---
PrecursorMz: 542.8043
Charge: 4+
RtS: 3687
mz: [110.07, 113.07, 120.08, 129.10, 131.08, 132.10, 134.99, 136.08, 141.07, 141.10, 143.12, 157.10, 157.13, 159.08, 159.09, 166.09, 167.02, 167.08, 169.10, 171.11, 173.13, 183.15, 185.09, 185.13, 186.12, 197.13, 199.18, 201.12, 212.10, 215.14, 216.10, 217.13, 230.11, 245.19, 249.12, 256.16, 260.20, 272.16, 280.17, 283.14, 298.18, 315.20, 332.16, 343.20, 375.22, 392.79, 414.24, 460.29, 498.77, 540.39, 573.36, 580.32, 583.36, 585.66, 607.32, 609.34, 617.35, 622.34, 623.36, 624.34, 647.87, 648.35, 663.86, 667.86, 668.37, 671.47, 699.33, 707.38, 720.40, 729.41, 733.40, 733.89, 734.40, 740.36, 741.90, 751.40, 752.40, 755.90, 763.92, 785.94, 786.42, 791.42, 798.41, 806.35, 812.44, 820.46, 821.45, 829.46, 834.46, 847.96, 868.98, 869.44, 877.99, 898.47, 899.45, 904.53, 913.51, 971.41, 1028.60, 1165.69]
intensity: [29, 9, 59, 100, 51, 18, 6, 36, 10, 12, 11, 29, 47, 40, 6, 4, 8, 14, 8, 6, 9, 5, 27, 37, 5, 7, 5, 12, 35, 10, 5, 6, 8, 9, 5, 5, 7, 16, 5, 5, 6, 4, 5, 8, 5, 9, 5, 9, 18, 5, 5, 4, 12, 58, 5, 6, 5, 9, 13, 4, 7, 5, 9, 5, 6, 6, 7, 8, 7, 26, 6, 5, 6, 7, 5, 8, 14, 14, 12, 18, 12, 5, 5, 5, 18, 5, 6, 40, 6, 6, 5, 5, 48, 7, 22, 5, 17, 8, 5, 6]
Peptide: ASALAPSIYEHEDIKKGILL
Est. probability: 0.99
Mass error: -0.4 ppm
Share of listed intensity explained: 42%
Bonds covered: 12 of 19
Protein's organism: Homo sapiens
Precursor neutral mass: 2167.188 Da
Residues whose order the peaks leave open: A1-S2, H11-D13, I14-I18
Identified fragments: imm H at 110.07 | a2 at 131.08 | y1 at 132.10 | imm Y at 136.08 | b2-H2O at 141.07 | b2 at 159.08 | b3-H2O at 212.10 | b3 at 230.11 | y2 at 245.19 | ALA internal at 256.16 | SAL internal at 272.16 | PSI-H2O internal at 280.17 | PSI internal at 298.18 | a4 at 315.20 | b4 at 343.20 | y7^2+ at 392.79 | b5 at 414.24 | y10^2+ at 583.36 | y15^3+ at 585.66 | y16^3+ at 609.34 | y11^2+ at 647.87 | y12-H2O^2+ at 720.40 | y12^2+ at 729.41 | b14-H2O^2+ at 740.36 | y13^2+ at 785.94 | y14-H2O^2+ at 820.46 | y14^2+ at 829.46 | y15-H2O^2+ at 868.98 | y15^2+ at 877.99 | y16^2+ at 913.51 | y10 at 1165.69

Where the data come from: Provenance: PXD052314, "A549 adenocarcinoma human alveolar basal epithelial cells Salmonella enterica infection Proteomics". The study covers Escherichia coli and Homo sapiens. The sample: strain: A549; material: cells. Proteolytic digestion was not part of the sample preparation. MS2 spectra: HCD, acquired on Orbitrap Exploris 480.